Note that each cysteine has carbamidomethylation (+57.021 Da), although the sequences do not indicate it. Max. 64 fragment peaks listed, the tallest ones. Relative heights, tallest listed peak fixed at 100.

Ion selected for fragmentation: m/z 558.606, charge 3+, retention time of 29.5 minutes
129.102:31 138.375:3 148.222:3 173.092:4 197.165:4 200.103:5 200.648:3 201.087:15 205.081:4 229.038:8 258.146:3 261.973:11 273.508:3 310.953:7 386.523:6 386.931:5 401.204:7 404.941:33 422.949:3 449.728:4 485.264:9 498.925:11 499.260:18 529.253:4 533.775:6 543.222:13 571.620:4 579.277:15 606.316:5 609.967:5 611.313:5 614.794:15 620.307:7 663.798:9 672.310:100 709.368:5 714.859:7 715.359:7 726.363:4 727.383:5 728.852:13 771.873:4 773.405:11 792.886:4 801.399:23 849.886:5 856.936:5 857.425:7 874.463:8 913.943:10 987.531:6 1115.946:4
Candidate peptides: {"KRYESHPVCADLQA": "near certain, 99%"}
Molecular formula: C71H112N22O23S; Calculated monoisotopic mass: 1672.7991 Da; Matched intensity: 49%; Protein: MICOS complex subunit MIC19 (CHCHD3, Q9NX63); Protein positions: 175-188; Taxon: Homo sapiens; Measured neutral mass: 1672.796 Da
Ions assigned: 200.103: y2-H2O, 201.087: y2-NH3, 401.204: b6++, 449.728: b7++, 499.260: b8++, 543.222: internal-PVCAD, 579.277: b9++, 614.794: b10++, 663.798: b11-NH3++, 672.310: b11++, 728.852: b12++, 773.405: a6, 792.886: b13++, 801.399: b6

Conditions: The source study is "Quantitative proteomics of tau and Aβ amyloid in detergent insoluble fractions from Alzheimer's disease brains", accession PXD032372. Source species: Homo sapiens. Recorded for this sample: material: frontal cortex; clinical group: Alzheimer's disease. The proteins had been digested by Lys-N. Tandem mass spectra were obtained on Orbitrap Eclipse by means of HCD fragmentation.